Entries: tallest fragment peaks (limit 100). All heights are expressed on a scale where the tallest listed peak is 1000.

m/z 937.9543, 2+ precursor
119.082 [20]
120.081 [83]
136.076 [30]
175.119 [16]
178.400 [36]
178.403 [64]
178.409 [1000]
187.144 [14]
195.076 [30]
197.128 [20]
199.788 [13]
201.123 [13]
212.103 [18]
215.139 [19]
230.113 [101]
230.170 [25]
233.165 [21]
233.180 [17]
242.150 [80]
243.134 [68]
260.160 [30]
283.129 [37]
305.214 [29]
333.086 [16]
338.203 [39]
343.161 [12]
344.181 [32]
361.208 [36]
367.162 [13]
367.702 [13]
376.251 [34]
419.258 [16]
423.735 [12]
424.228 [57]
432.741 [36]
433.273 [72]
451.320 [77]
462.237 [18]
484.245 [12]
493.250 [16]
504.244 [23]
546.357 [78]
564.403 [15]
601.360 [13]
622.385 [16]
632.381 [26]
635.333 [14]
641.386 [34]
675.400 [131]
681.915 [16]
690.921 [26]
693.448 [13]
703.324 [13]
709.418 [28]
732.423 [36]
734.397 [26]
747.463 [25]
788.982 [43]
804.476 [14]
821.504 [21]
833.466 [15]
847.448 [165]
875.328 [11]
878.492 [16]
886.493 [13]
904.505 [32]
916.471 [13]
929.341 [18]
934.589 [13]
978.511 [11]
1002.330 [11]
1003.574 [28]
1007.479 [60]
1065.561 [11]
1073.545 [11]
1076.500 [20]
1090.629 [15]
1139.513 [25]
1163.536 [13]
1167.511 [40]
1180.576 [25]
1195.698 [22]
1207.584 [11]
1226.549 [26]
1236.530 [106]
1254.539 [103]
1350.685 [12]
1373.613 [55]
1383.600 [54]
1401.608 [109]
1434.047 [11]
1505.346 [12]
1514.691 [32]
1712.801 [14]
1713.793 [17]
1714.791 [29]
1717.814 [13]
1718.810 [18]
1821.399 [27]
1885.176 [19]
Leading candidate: [+304.2071]-QLEGDC[+57.0215]C[+57.0215]SFITQL (almost certain, 99%)
Formula: C73[13C]7H128N18[15N]2O27S2 | Intensity explained: 35% | Protein: E3 ubiquitin-protein ligase UBR4 (UBR4, Q5T4S7) | Protein positions: 2613-2625 | Taxon: Homo sapiens | Observed mass: 1873.894 Da | Termini: one end was not made by the enzyme | Residues whose order the peaks leave open: Q12-L13
Interpreted peaks:
ion	m/z
b5	847.448
b3	675.400
b9	1401.608
b8-H2O	1236.530
b8	1254.539
immonium F	120.081
y2-H2O	242.150
b2	546.357
b1	433.273
y2-NH3	243.134
b6	1007.479
a9	1373.613
b9-H2O	1383.600
b7	1167.511
b4	732.423
y3	361.208
b10	1514.691
y3-NH3	344.181
y2	260.160
whole tag	305.214
a8	1226.549
a7	1139.513
int GDC[+57.0215]	333.086

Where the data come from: Source species: Homo sapiens. Recorded for this sample: strain: HCT116; material: cell lysate; extract: soluble fraction after 48-58 °C heat gradient; multiplexed treatments: water control, O-acetyl-ADP-ribose, ADP-ribose, nicotinamide, NAD, AMP (1 mM each). Digestion enzyme: trypsin. Fragment spectra were generated by HCD and measured on Orbitrap Fusion Lumos.